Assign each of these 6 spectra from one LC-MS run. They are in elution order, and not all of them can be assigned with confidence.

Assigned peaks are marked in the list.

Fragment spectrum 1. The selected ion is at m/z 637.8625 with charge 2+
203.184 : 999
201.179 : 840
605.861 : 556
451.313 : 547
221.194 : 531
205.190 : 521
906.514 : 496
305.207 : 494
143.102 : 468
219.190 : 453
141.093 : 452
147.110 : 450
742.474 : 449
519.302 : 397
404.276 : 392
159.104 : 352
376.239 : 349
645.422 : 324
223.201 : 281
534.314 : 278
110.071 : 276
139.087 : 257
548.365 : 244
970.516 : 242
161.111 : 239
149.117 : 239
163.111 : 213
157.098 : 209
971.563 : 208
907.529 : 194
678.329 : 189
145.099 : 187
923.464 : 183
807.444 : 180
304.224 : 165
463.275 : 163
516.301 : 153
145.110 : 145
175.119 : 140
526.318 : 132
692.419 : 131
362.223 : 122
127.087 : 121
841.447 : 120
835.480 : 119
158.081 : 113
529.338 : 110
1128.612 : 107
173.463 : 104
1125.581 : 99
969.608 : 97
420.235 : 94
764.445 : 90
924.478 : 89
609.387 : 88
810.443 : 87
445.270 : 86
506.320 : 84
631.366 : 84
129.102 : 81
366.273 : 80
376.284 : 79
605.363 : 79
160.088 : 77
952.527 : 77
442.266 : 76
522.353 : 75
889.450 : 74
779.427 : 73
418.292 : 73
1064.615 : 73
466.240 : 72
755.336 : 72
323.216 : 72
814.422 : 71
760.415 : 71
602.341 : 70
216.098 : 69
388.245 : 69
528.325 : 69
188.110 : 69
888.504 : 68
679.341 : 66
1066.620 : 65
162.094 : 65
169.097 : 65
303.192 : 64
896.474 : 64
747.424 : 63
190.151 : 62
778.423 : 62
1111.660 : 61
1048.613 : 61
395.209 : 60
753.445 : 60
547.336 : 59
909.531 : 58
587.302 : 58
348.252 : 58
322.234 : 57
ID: not identified
Precursor neutral mass: 1273.710 Da

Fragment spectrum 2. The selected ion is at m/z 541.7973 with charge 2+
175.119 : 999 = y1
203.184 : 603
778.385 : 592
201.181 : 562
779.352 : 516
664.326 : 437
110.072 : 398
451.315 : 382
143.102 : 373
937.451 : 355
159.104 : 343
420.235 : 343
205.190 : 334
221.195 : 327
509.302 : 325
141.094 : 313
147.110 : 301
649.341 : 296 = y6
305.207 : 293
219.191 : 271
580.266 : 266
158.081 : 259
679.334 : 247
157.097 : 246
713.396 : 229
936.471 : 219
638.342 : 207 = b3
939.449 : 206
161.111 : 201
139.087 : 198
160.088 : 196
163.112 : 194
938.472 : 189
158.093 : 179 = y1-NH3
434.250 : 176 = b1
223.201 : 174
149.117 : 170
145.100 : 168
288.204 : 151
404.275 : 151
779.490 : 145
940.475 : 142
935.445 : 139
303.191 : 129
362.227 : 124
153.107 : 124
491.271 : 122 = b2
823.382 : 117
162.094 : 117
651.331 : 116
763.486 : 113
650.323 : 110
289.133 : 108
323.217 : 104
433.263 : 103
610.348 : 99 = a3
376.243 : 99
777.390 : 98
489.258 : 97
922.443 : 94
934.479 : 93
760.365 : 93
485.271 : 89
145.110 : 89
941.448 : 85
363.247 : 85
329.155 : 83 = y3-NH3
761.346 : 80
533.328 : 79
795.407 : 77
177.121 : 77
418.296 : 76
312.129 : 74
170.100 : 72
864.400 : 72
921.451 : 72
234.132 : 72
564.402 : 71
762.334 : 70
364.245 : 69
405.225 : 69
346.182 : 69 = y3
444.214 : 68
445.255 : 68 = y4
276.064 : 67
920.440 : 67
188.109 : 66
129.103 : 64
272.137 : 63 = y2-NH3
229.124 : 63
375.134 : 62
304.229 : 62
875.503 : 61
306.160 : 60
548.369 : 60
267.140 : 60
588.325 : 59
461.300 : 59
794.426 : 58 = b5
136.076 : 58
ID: (+304.21)-EGFVGNR (prob. 70%); else none of these (prob. 30%)
Precursor neutral mass: 1081.580 Da

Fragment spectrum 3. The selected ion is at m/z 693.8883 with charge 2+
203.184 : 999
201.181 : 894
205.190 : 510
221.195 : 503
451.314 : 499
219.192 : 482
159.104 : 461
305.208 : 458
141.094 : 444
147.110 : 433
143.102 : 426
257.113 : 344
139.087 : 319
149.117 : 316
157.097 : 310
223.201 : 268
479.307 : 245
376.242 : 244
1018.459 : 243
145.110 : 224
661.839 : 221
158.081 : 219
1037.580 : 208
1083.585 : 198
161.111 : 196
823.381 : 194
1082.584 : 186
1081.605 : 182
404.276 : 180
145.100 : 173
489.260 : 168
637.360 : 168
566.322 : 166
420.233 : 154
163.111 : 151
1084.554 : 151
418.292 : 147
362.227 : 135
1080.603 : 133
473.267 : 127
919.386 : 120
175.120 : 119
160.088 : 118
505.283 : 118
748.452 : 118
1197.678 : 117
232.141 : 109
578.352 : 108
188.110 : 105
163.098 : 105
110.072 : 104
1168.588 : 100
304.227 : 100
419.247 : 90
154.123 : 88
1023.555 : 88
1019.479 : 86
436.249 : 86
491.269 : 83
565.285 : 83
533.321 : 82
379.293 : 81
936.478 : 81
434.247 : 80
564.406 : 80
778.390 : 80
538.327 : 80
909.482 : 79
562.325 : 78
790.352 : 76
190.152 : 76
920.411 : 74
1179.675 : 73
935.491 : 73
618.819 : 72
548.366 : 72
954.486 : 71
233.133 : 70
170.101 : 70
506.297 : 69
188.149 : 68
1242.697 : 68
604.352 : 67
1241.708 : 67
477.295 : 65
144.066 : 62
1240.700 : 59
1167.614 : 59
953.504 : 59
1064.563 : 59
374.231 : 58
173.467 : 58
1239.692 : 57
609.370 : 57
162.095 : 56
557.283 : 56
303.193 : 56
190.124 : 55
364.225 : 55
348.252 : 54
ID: none found
Precursor neutral mass: 1385.762 Da

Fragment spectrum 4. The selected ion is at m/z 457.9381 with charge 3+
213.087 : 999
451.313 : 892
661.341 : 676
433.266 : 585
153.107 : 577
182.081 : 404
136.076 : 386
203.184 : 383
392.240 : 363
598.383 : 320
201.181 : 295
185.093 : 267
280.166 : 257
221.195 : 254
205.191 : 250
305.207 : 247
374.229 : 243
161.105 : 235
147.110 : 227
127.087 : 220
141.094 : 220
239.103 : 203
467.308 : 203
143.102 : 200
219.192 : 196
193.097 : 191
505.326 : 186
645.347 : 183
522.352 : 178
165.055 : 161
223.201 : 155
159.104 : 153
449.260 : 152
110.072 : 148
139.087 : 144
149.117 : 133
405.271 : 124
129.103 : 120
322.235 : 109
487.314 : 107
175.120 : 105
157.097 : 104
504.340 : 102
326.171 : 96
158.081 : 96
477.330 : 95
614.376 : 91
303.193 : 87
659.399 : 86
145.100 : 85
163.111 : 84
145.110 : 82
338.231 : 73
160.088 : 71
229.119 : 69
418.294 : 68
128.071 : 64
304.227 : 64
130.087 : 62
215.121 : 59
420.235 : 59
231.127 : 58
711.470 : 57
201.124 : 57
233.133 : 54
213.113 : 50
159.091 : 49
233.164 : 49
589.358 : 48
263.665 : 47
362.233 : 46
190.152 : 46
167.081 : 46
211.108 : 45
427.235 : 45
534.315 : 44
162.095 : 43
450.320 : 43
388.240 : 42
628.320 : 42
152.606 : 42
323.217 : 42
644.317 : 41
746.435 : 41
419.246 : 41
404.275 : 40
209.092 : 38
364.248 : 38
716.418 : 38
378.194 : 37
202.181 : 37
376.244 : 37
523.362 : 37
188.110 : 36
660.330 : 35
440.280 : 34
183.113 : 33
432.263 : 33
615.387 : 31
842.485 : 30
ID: unidentified
Precursor neutral mass: 1370.792 Da

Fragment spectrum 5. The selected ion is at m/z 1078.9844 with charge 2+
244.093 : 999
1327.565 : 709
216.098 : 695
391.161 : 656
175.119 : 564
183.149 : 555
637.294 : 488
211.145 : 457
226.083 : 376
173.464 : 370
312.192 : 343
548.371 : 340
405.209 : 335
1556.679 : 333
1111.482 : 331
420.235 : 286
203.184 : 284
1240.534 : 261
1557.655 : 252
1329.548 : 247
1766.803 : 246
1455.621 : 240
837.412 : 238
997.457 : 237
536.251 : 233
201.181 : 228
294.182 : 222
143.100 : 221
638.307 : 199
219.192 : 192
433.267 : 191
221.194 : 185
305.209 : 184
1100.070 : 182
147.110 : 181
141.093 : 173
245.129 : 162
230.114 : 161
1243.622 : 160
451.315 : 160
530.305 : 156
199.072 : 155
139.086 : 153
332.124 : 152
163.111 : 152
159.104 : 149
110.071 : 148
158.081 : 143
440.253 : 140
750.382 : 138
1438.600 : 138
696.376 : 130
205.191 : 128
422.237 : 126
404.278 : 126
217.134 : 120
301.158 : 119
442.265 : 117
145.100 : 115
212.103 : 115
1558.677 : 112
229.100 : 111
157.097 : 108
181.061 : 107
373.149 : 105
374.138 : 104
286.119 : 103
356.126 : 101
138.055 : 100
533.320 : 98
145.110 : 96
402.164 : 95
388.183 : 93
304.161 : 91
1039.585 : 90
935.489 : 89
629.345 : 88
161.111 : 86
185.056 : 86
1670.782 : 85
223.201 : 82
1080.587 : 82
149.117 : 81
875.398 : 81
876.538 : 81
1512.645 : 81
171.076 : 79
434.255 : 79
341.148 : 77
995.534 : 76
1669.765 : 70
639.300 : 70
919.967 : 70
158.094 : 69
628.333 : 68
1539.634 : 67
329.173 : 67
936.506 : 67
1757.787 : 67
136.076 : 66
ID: not identified
Precursor neutral mass: 2155.954 Da

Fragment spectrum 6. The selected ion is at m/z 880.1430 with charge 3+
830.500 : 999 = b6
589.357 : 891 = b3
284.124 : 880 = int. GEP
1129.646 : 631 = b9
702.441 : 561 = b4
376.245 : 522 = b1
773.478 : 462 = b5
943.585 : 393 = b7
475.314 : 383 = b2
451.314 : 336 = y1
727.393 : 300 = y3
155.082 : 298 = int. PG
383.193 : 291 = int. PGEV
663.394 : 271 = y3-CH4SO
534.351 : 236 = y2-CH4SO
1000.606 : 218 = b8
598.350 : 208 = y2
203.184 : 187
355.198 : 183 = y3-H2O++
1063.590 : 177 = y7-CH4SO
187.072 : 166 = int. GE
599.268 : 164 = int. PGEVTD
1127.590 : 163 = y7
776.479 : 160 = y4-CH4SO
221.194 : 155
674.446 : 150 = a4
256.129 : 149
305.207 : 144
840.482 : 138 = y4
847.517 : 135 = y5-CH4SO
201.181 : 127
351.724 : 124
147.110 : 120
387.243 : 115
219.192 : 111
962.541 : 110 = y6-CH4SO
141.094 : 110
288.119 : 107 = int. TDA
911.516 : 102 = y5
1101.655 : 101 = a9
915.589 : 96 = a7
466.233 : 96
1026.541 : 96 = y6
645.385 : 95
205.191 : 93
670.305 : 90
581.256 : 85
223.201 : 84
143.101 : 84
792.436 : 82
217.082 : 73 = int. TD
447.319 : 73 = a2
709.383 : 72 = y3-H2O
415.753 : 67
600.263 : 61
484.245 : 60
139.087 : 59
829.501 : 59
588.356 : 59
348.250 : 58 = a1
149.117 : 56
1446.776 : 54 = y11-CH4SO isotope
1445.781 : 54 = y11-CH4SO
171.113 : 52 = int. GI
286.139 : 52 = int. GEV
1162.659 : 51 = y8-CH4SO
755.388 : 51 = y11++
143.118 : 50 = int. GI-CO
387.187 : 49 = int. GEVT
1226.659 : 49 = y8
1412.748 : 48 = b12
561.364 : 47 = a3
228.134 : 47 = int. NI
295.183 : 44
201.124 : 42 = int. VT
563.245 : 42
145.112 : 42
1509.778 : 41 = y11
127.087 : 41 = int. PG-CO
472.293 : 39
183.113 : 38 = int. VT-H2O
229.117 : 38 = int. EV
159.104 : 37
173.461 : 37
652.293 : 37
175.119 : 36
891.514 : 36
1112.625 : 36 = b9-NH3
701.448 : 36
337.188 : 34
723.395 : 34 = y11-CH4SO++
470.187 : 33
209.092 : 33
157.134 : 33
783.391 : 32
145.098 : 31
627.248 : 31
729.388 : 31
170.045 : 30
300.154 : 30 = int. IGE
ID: (+304.21)-AVNIAGIGEPGEVTDAIEM(+15.99)K(+304.21) (prob. 99%)
Modifications: an iTRAQ 8-plex tag on the N-terminus, oxidation on M19 and an iTRAQ 8-plex tag on K20
Precursor error: -2.8 ppm
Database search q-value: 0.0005
Precursor neutral mass: 2637.407 Da

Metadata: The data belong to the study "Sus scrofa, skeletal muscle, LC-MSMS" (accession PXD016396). Source organism: Sus scrofa domesticus. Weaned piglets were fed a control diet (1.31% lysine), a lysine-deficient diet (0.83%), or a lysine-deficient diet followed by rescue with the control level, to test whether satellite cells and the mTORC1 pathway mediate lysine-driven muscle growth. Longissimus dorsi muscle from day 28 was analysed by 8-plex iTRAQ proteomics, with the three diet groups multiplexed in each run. The protease here was trypsin. Spectra were acquired by HCD fragmentation; the instrument was Orbitrap Fusion.